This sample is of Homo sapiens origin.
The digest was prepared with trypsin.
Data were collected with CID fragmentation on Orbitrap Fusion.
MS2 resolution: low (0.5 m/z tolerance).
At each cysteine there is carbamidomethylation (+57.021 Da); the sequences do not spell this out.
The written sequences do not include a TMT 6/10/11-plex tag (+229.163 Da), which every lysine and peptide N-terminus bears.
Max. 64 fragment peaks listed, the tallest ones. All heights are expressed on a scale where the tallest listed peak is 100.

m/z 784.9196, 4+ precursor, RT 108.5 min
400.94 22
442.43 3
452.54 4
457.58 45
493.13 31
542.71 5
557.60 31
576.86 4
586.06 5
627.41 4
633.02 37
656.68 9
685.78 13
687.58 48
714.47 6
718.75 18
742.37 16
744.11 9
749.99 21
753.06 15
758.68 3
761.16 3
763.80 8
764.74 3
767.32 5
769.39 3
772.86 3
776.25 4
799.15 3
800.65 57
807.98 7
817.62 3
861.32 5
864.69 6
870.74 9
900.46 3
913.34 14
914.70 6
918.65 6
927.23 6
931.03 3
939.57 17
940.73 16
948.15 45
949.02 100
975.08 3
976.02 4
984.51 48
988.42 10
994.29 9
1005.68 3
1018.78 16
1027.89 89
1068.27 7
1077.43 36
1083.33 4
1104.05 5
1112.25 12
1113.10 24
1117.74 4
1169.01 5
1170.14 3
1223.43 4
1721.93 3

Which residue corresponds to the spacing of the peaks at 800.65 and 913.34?
Measured gap 112.69 versus residue mass 113.08: a match to leucine or isoleucine (L/I).

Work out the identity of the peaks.
452.54 (y7++) | 744.11 (y13++) | 807.98 (y14++) | 864.69 (y15++) | 633.02 (y17+++) | 656.68 (y18+++) | 1027.89 (y19++) | 685.78 (y19+++) | 1077.43 (y20++) | 718.75 (y20+++) | 742.37 (y21+++) | 687.58 (b5) | 800.65 (b6) | 400.94 (b6++) | 913.34 (b7) | 457.58 (b7++) | 493.13 (b8++) | 1117.74 (b21++) | 988.42 (b27+++) | 799.15 (y14-H2O++) | 939.57 (y17-H2O++) | 975.08 (y18-H2O++) | 1018.78 (y19-H2O++) | 1068.27 (y20-H2O++) | 753.06 (b14-H2O++)

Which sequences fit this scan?
EAGAELLAVSAPALQGSRPGETEENVRR
Certainty: 99%

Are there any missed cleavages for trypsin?
1 (after R27).

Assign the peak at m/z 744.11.
The ion y13++ accounts for m/z 744.11: the last 13 residues (GSRPGETEENVRR), charge 2+.

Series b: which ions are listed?
b5, b6, b7, b8, b21 and b27.

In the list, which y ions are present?
y7, y13, y14, y15, y17, y18, y19, y20 and y21.